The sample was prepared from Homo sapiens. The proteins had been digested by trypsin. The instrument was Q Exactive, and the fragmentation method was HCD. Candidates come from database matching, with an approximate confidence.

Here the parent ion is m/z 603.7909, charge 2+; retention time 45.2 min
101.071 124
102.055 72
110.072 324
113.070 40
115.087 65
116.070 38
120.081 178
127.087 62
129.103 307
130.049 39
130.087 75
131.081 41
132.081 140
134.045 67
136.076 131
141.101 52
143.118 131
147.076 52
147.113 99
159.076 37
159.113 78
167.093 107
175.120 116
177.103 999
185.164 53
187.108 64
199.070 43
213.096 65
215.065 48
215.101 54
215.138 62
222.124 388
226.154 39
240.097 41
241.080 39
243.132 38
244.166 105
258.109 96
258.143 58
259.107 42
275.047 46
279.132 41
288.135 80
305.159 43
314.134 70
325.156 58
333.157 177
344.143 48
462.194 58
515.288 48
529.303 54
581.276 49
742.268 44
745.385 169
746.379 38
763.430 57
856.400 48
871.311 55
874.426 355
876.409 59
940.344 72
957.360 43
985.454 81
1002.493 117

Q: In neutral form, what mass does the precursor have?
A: With 1.00728 as the proton mass, (m/z − 1.00728) × 2 = 1205.567 Da.

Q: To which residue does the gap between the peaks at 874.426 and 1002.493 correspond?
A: Subtraction gives 128.067, which matches the residue mass of glutamine (Q) (128.059).

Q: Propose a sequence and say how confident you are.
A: [Carbamidomethyl]-FQESEERPK [probable, 85%]

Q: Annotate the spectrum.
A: 101.07 immonium Q, 102.06 immonium E, 120.08 immonium F, 129.10 y1-H2O, 130.09 y1-NH3, 147.11 y1, 177.10 a1, 226.15 y2-H2O, 244.17 y2, 305.16 a2, 333.16 b2, 462.19 b3, 529.30 y4, 745.39 y6, 874.43 y7, 985.45 y8-NH3, 1002.49 y8

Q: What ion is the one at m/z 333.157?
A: The peak at m/z 333.157 is b2: the first 2 residues (FQ), charge 1+.

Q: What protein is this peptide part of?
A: Heat shock 70 kDa protein 4 (HSPA4, P34932), residues 689 to 697.